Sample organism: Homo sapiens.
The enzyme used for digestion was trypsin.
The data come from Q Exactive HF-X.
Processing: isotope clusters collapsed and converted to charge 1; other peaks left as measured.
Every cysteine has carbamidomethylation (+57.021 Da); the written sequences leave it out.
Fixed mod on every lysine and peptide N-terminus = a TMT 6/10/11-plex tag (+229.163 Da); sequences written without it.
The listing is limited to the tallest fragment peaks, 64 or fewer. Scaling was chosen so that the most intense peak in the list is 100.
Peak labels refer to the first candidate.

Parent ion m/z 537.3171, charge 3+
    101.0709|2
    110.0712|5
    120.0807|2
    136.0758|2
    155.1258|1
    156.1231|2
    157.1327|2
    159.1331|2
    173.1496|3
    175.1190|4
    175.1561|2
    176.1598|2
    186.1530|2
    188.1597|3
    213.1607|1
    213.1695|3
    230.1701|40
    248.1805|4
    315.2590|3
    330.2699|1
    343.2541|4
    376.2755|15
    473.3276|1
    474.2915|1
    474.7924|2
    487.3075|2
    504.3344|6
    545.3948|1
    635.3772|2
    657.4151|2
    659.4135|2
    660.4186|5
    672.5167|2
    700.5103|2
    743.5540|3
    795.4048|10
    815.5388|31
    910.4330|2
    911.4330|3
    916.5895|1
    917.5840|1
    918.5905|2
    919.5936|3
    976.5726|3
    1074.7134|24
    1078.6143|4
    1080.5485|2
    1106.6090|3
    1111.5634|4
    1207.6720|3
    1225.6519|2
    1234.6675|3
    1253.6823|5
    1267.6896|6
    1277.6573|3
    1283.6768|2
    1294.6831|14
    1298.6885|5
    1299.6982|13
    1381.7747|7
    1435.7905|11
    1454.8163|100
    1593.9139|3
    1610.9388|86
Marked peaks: 101.0709 [imm(Q)] | 230.1701 [tag ion] | 315.2590 [a1] | 343.2541 [b1] | 376.2755 [y1] | 487.3075 [y2-17] | 504.3344 [y2] | 635.3772 [y3] | 672.5167 [a2] | 700.5103 [b2] | 795.4048 [y4] | 815.5388 [b3] | 910.4330 [y5] | 1078.6143 [a5] | 1106.6090 [b5] | 1234.6675 [b6] | 1267.6896 [y6]
Peptide: LKDCMQK
Reliability: near certain
PTMs: only the fixed ones
Share of listed intensity explained: 28%
Bonds covered: 6 of 6
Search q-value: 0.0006
Source protein: Microtubule-actin cross-linking factor 1, isoforms 1/2/3/4/5 (MACF1, Q9UPN3)
Precursor neutral mass: 1608.929 Da
Order not fixed by the main ion series: none